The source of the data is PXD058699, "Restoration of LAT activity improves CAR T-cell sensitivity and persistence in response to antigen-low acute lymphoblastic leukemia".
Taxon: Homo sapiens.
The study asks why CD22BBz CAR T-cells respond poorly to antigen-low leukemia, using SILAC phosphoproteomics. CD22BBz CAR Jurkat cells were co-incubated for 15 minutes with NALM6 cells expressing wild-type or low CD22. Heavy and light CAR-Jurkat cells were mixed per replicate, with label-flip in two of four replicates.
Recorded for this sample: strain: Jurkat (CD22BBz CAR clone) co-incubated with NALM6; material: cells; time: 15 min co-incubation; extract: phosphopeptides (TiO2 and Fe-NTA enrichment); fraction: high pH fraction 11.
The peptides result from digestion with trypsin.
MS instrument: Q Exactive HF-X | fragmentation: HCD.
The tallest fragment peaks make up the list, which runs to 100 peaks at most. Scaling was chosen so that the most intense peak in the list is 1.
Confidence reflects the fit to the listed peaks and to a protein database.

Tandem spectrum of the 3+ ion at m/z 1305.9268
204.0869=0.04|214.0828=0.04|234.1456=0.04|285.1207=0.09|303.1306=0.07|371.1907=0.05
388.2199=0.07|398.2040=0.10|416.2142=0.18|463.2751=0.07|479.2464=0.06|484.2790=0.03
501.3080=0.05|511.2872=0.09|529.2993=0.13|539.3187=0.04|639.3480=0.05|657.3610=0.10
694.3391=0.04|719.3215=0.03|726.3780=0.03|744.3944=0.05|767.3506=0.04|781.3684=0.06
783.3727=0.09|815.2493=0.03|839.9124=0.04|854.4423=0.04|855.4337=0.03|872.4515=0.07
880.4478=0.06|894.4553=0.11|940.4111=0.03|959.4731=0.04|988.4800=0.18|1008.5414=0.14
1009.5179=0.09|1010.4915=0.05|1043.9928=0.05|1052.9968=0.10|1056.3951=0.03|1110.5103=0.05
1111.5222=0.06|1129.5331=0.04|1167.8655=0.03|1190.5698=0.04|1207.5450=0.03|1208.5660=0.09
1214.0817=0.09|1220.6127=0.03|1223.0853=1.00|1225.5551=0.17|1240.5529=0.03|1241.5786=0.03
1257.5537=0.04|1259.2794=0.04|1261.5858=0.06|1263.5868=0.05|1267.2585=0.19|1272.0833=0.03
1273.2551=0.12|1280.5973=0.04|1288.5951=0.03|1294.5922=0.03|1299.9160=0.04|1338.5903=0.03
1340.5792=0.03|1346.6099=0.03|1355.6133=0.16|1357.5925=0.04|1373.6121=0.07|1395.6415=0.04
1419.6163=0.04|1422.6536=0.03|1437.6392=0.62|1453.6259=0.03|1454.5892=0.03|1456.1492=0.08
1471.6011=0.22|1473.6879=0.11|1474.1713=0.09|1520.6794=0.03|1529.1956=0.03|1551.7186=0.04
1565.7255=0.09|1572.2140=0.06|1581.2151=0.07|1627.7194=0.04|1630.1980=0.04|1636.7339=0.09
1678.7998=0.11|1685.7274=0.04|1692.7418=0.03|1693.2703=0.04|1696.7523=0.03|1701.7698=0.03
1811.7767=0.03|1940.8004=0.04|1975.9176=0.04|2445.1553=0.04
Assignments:
m/z 234.1456: y2
m/z 479.2464: y5
m/z 694.3391: y7
m/z 781.3684: y8
m/z 894.4553: y9
m/z 1225.5551: y12
m/z 1340.5792: y13
m/z 1437.6392: y14
m/z 719.3215: y14++
m/z 1565.7255: y15
m/z 783.3727: y15++
m/z 1678.7998: y16
m/z 839.9124: y16++
m/z 1975.9176: y19
m/z 988.4800: y19++
m/z 1052.9968: y20++
m/z 1110.5103: y21++
m/z 2445.1553: y23
m/z 1223.0853: y23++
m/z 1280.5973: y24++
m/z 1395.6415: y26++
m/z 1630.1980: y30++
m/z 303.1306: b4
m/z 416.2142: b5
m/z 529.2993: b6
m/z 657.3610: b7
m/z 744.3944: b8
m/z 872.4515: b9
m/z 959.4731: b10
m/z 1471.6011: b14
m/z 1696.7523: b16
m/z 1811.7767: b17
m/z 1940.8004: b18
m/z 1288.5951: b24++
m/z 1207.5450: y12-H2O
m/z 1419.6163: y14-H2O
m/z 1043.9928: y20-H2O++
m/z 1214.0817: y23-H2O++
m/z 1272.0833: y24-NH3++
m/z 1473.6879: y28-H3PO4++
m/z 1581.2151: y30-H3PO4++
m/z 1685.7274: y31-NH3++
m/z 1701.7698: y32-H3PO4++
m/z 214.0828: b3-H2O
m/z 285.1207: b4-H2O
m/z 398.2040: b5-H2O
m/z 511.2872: b6-H2O
m/z 639.3480: b7-H2O
m/z 726.3780: b8-H2O
m/z 854.4423: b9-H2O
m/z 855.4337: b9-NH3
m/z 1129.5331: b12-H3PO4
m/z 1373.6121: b14-H3PO4
m/z 1454.5892: b14-NH3
m/z 388.2199: a5
m/z 1273.2551: precursor-H3PO4+++
m/z 1299.9160: precursor-H2O+++
m/z 539.3187: int. PAELK
Candidates, best first:
1. SGSALLQSQSS[Phospho]TEDPKDEPAELKPDSEDLSSQSSASK (0.80)
2. SGSALLQSQS[Phospho]STEDPKDEPAELKPDSEDLSSQSSASK (0.10)
3. SGSALLQSQSST[Phospho]EDPKDEPAELKPDSEDLSSQSSASK (0.05)
Protein: E3 ubiquitin-protein ligase BRE1A (RNF20, Q5VTR2)
Species: Homo sapiens
Precursor neutral mass: 3914.759 Da